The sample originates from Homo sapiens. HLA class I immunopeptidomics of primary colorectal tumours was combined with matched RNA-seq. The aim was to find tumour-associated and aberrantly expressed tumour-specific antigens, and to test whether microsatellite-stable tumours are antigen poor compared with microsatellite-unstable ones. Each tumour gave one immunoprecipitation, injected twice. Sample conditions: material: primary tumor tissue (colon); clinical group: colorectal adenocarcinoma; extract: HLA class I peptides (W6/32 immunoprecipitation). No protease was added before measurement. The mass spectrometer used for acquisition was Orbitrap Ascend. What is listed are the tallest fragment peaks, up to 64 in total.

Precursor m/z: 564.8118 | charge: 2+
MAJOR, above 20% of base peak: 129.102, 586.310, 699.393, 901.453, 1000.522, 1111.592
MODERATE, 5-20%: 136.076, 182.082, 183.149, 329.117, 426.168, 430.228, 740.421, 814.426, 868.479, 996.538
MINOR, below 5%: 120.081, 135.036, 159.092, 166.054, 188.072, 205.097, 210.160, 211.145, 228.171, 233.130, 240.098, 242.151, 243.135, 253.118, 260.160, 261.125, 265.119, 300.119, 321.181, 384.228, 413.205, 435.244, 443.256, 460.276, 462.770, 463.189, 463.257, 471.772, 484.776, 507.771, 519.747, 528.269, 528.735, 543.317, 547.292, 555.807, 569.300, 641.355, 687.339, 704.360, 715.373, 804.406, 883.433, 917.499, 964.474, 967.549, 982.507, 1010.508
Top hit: KVSDLPRQW [firm]
Calculated mass: 1127.6087 Da | Precursor mass error: +0.3 ppm | Matched intensity: 55% | Order not shown by the fragments: P6-Q8
Interpreted peaks: 205.10 -> y1, 586.31 -> y4, 699.39 -> y5, 814.43 -> y6, 901.45 -> y7, 1000.52 -> y8, 228.17 -> b2, 430.23 -> b4, 543.32 -> b5, 462.77 -> b8²⁺, 883.43 -> y7-H2O, 982.51 -> y8-H2O, 210.16 -> b2-H2O, 211.15 -> b2-NH3, 413.21 -> b4-NH3, 555.81 -> p-H2O²⁺, 159.09 -> immonium W